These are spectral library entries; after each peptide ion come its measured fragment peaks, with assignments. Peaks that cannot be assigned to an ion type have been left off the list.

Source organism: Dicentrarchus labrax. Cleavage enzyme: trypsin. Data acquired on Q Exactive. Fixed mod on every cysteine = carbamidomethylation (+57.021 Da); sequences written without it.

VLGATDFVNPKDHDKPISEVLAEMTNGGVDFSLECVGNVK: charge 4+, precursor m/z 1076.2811
1267.599 <100> [y11]
417.246 <87> [y4]
1005.505 <74> [y9]
805.387 <71> [y7]
676.344 <59> [y6]
918.472 <57> [y8]
1152.571 <42> [y10]
516.315 <27> [y5]
1238.641 <21> [b23++]
1481.711 <20> [y14 13C]
1480.709 <20> [y14]
1423.693 <18> [y13]
313.224 <16> [a4]
1594.752 <15> [y15]
360.224 <14> [y3]
1366.665 <14> [y12]
917.470 <12> [b9]
341.219 <11> [b4]
1509.734 <10> [b14]
1138.600 <9> [b21++]
1082.056 <9> [b20++]
1304.156 <9> [b24++]
1249.597 <8> [y11-H2O]
1174.118 <8> [b22++]
343.197 <8> [y3-NH3]
803.427 <8> [b8]
1032.522 <8> [b19++]
1695.797 <8> [y16]
557.293 <7> [b6]
785.419 <7> [b8-H2O]
686.351 <6> [b7-H2O]
819.414 <6> [b15++]
704.360 <6> [b7]
1463.696 <5> [y14-NH3]
1678.783 <5> [y16-NH3]
1637.815 <5> [b15]
329.146 <5> [int GGVD]
Probability: 99%

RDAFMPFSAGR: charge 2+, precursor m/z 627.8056
619.294 <100> [precursor-NH3++]
175.119 <55> [y1]
621.280 <47> [b5]
634.330 <38> [y6]
983.477 <35> [y9]
272.135 <31> [b2]
112.087 <29> [imm. R-NH3]
158.092 <25> [y1-NH3]
593.284 <22> [a5]
1098.502 <21> [y10]
120.081 <20> [imm. F]
157.108 <17> [y1-H2O]
215.114 <16> [y2-NH3]
1080.489 <14> [b10]
618.799 <14> [precursor-H2O++]
255.109 <14> [b2-NH3]
490.240 <12> [b4]
604.254 <12> [b5-NH3]
765.371 <11> [y7]
286.151 <11> [y3-NH3]
473.213 <11> [b4-NH3]
912.438 <11> [y8]
865.400 <10> [b7]
837.406 <9> [a7]
952.432 <9> [b8]
617.305 <9> [y6-NH3]
995.471 <7> [a9]
1023.474 <7> [b9]
359.670 <7> [b6++]
390.209 <7> [y4]
159.076 <6> [int SA]
Probability: 99%